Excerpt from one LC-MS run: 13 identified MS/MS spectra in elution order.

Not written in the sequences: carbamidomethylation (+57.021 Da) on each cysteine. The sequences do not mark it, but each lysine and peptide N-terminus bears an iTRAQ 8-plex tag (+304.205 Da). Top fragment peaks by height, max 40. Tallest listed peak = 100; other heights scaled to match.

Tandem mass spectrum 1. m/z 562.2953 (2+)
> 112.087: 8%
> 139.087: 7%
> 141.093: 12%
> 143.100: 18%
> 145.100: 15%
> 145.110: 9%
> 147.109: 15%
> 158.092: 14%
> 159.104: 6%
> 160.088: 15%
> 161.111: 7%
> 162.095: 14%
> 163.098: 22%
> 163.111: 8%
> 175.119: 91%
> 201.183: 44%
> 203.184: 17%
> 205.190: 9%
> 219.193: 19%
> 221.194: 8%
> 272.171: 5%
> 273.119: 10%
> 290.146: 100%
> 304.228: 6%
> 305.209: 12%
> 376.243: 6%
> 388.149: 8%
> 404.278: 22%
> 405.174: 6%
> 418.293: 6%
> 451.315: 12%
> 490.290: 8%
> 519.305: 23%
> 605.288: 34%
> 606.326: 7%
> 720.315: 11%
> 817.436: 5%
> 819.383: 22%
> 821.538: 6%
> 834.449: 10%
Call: VDSIDDR
Estimated probability: 0.98
Close rivals: -
Peaks accounted for: 112.087: immonium R-NH3 | 158.092: y1-NH3 | 175.119: y1 | 273.119: y2-NH3 | 290.146: y2 | 388.149: y3-NH3 | 404.278: b1 | 405.174: y3 | 519.305: b2 | 605.288: y5 | 720.315: y6 | 834.449: b5

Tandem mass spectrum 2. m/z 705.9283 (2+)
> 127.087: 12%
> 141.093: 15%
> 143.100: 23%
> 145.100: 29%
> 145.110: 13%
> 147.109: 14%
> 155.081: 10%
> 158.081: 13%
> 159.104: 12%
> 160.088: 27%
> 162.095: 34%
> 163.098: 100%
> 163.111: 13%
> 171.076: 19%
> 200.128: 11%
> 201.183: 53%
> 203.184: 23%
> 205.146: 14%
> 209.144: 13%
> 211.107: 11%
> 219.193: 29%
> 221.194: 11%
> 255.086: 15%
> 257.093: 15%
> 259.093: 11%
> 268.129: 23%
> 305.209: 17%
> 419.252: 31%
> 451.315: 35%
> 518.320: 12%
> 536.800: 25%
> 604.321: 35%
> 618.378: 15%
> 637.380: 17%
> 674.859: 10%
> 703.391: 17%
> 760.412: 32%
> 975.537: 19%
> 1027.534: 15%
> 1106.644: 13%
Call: NVTNNLK
Estimated probability: 0.90
Close rivals: -
Peaks accounted for: 419.252: b1 | 451.315: y1 | 518.320: b2

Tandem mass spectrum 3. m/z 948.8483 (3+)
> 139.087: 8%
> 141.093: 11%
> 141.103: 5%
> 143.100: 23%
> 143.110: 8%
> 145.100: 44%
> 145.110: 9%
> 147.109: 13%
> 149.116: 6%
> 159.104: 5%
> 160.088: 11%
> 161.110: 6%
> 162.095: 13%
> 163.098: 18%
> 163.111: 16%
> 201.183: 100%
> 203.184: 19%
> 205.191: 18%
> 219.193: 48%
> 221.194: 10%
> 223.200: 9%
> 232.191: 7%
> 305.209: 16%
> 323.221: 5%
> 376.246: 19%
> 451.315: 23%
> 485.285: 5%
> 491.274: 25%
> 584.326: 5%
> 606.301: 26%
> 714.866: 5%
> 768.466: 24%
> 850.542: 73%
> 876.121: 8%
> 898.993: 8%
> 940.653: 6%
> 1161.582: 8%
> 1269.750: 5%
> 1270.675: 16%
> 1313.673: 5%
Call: ADDKETCFAEEGKK
Estimated probability: 0.99
Close rivals: -
Peaks accounted for: 305.209: intact tag | 376.246: b1 | 451.315: y1 | 491.274: b2 | 584.326: b5^2+ | 606.301: b3 | 714.866: b7^2+ | 940.653: y3 | 1269.750: y6

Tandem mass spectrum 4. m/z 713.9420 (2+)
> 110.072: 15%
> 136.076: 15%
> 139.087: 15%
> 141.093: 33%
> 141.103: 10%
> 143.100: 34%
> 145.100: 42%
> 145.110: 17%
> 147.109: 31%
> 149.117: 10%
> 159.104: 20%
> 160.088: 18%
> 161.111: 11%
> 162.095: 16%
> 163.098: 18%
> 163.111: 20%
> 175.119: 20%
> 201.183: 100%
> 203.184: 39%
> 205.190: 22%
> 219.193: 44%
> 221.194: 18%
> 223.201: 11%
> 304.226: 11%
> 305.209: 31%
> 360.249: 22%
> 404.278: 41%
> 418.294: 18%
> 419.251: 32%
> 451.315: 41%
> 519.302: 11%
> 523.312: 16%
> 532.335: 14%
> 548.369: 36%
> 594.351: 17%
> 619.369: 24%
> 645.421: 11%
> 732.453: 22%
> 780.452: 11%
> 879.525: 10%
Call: VTNIFPK
Estimated probability: 0.98
Close rivals: -
Peaks accounted for: 305.209: intact tag | 404.278: b1 | 451.315: y1 | 548.369: y2 | 619.369: b3 | 732.453: b4 | 879.525: b5

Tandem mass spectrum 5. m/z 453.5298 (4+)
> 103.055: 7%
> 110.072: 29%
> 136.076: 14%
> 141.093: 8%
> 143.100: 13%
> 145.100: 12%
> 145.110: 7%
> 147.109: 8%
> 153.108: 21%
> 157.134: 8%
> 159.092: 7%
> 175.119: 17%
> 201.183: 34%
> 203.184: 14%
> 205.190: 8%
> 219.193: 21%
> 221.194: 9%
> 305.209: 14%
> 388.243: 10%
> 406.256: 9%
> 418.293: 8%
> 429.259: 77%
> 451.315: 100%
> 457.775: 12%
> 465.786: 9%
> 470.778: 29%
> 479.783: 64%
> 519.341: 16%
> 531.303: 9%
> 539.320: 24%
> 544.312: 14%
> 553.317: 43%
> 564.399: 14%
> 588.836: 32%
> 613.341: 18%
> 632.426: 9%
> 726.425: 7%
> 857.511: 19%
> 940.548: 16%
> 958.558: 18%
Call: RIPADTFAALK
Estimated probability: 0.99
Close rivals: -
Peaks accounted for: 305.209: intact tag | 429.259: b5^2+ | 451.315: y1 | 470.778: b6-H2O^2+ | 479.783: b6^2+ | 544.312: b7-H2O^2+ | 553.317: b7^2+ | 564.399: y2 | 588.836: b8^2+ | 857.511: b5 | 940.548: b6-H2O | 958.558: b6

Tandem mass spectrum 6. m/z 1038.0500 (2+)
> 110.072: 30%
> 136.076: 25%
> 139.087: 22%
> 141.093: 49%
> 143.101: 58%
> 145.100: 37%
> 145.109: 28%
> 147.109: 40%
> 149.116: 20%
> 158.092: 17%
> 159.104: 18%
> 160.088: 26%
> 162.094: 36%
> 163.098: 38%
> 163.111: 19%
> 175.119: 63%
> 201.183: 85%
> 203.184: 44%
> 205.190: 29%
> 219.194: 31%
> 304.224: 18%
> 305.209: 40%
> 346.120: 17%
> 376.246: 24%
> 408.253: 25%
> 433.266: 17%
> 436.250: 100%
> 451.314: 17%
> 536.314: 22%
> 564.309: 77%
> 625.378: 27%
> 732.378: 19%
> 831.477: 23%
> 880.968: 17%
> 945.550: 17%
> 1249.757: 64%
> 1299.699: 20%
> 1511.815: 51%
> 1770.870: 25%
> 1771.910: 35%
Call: MQPDQQVVINCAIVR
Estimated probability: 0.90
Close rivals: -
Peaks accounted for: 158.092: y1-NH3 | 175.119: y1 | 305.209: intact tag | 408.253: a1 | 436.250: b1 | 536.314: a2 | 564.309: b2 | 732.378: y6 | 1299.699: y11 | 1511.815: y13

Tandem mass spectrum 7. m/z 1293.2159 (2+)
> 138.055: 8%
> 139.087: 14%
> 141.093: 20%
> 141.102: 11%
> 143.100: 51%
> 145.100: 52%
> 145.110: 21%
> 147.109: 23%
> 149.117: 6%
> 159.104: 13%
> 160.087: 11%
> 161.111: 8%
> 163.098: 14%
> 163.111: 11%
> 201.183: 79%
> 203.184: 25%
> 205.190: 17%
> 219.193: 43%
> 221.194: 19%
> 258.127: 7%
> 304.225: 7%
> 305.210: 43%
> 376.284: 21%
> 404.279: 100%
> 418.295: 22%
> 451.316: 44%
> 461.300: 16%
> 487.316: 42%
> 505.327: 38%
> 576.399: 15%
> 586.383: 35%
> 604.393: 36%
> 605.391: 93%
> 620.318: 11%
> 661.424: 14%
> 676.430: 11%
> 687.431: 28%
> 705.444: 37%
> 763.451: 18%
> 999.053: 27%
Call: VTVTPIYTDGEGVSVSAPGK
Estimated probability: 0.90
Close rivals: -
Peaks accounted for: 305.210: intact tag | 376.284: a1 | 404.279: b1 | 451.316: y1 | 487.316: b2-H2O | 505.327: b2 | 576.399: a3 | 586.383: b3-H2O | 604.393: b3 | 605.391: y3 | 676.430: y4 | 687.431: b4-H2O | 705.444: b4 | 763.451: y5

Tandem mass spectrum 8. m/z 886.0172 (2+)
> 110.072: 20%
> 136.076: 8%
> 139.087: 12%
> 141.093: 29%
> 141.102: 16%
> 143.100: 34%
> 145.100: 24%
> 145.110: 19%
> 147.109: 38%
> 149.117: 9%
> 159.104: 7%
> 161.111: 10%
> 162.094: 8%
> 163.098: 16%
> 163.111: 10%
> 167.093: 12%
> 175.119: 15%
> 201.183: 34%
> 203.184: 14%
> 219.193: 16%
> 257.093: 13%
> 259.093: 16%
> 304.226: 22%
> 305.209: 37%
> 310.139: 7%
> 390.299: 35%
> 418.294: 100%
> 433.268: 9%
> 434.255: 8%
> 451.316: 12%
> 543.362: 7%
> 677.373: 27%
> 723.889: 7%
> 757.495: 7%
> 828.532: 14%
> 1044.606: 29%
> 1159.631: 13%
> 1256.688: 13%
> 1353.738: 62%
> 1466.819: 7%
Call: IPPDSEATLVLVGR
Estimated probability: 0.99
Close rivals: -
Peaks accounted for: 175.119: y1 | 310.139: internal-PPD | 390.299: a1 | 418.294: b1 | 543.362: y5 | 677.373: y13^2+ | 757.495: y7 | 828.532: y8 | 1044.606: y10 | 1159.631: y11 | 1256.688: y12 | 1353.738: y13

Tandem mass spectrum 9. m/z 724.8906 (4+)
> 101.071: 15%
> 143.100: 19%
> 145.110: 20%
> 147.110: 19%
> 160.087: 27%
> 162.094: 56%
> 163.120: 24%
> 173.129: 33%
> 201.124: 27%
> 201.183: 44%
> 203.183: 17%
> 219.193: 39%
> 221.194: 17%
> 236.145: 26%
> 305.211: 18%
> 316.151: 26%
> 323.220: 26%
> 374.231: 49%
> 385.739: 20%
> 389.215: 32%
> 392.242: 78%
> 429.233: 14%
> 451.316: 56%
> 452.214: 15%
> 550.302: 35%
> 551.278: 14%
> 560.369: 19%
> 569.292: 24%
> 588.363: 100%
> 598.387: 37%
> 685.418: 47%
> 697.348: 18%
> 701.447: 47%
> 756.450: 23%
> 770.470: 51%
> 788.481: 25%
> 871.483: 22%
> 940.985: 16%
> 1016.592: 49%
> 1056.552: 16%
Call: SPVISIDPPSSTVQQGQDASFK
Estimated probability: 0.99
Close rivals: -
Peaks accounted for: 101.071: immonium Q | 173.129: internal-IS-CO | 201.124: internal-IS | 305.211: intact tag | 316.151: internal-SID | 392.242: b1 | 429.233: internal-ISID | 451.316: y1 | 560.369: a3 | 569.292: internal-PPSSTV | 588.363: b3 | 598.387: y2 | 685.418: y3 | 701.447: b4 | 756.450: y4 | 770.470: b5-H2O | 788.481: b5 | 871.483: y5 | 940.985: y15^2+ | 1016.592: b7 | 1056.552: y7

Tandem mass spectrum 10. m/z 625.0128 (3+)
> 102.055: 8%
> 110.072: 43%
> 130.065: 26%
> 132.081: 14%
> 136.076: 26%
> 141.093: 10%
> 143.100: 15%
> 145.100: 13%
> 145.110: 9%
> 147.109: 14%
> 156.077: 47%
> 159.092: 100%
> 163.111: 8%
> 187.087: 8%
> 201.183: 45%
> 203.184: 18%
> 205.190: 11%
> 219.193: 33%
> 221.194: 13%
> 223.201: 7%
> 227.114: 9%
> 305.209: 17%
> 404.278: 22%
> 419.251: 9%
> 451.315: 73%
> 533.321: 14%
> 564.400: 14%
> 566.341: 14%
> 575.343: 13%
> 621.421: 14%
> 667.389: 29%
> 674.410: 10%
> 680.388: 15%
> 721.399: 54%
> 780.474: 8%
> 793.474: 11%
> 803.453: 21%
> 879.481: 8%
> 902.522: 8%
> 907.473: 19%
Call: TSLDWWITDK
Estimated probability: 0.99
Close rivals: -
Peaks accounted for: 159.092: immonium W | 305.209: intact tag | 451.315: y1 | 566.341: y2 | 667.389: y3 | 721.399: b4 | 780.474: y4 | 879.481: a5 | 907.473: b5

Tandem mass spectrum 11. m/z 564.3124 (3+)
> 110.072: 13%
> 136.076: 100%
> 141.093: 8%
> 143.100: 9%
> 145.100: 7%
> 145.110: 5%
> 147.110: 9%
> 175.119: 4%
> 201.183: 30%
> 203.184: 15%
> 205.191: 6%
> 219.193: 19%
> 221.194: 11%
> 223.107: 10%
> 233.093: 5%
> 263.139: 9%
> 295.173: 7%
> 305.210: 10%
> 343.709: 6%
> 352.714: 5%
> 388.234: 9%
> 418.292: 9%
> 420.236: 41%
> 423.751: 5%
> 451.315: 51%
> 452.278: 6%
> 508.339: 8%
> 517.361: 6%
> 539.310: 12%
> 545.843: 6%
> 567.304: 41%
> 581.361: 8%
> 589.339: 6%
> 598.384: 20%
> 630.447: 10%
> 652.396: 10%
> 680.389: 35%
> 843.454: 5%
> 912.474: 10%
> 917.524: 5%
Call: DFLYSYFK
Estimated probability: 0.99
Close rivals: -
Peaks accounted for: 136.076: immonium Y | 305.210: intact tag | 420.236: b1 | 451.315: y1 | 539.310: a2 | 567.304: b2 | 581.361: y2-NH3 | 598.384: y2 | 652.396: a3 | 680.389: b3 | 843.454: b4 | 912.474: b5-H2O

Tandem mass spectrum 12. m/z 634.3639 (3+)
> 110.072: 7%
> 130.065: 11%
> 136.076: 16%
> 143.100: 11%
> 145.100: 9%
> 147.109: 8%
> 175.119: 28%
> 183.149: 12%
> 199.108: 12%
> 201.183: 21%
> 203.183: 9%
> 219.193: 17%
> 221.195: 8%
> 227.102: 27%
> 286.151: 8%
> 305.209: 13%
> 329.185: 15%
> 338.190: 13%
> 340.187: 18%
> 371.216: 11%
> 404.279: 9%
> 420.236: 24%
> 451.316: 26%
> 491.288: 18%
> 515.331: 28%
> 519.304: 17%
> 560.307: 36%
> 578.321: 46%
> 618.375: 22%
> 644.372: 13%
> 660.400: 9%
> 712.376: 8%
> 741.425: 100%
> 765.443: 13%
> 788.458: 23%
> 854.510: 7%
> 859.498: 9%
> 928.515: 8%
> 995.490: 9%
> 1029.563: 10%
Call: WSPIASTLPELVQR
Estimated probability: 0.99
Close rivals: -
Peaks accounted for: 175.119: y1 | 199.108: internal-PE-CO | 227.102: internal-PE | 286.151: y2-NH3 | 340.187: internal-LPE | 371.216: y6^2+ | 491.288: b1 | 515.331: y4 | 578.321: b2 | 644.372: y5 | 741.425: y6 | 788.458: b4 | 854.510: y7 | 859.498: b5 | 928.515: b6-H2O | 1029.563: b7-H2O

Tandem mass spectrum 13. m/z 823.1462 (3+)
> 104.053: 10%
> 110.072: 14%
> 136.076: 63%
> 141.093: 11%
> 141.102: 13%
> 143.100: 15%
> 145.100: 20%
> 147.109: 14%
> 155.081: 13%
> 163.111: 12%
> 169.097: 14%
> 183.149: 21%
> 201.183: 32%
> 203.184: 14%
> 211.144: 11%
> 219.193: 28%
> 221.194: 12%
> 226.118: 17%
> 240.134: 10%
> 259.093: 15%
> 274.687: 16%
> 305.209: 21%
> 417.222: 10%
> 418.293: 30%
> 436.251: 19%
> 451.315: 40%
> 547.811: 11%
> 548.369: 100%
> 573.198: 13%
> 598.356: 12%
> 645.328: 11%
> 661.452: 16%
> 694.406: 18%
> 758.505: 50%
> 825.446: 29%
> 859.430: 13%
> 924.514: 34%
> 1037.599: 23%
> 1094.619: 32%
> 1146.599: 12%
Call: LFEMVLGPAAYNVPLPK
Estimated probability: 0.99
Close rivals: -
Peaks accounted for: 104.053: immonium M | 136.076: immonium Y | 141.102: internal-PA-CO | 155.081: internal-GP | 169.097: internal-PA | 183.149: internal-PL-CO | 211.144: internal-PL | 226.118: internal-GPA | 240.134: internal-PAA | 274.687: y2^2+ | 305.209: intact tag | 418.293: b1 | 451.315: y1 | 548.369: y2 | 661.452: y3 | 694.406: b3 | 758.505: y4 | 825.446: b4 | 924.514: b5 | 1037.599: b6 | 1094.619: b7

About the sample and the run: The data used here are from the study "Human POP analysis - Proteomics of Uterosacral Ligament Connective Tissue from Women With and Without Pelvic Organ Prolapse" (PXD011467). Derived from Homo sapiens. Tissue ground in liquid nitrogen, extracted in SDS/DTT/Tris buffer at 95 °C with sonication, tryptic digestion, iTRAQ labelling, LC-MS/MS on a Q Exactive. Experimental condition: material: uterosacral ligament connective tissue. The peptides result from digestion with trypsin. For these measurements the instrument was Q Exactive.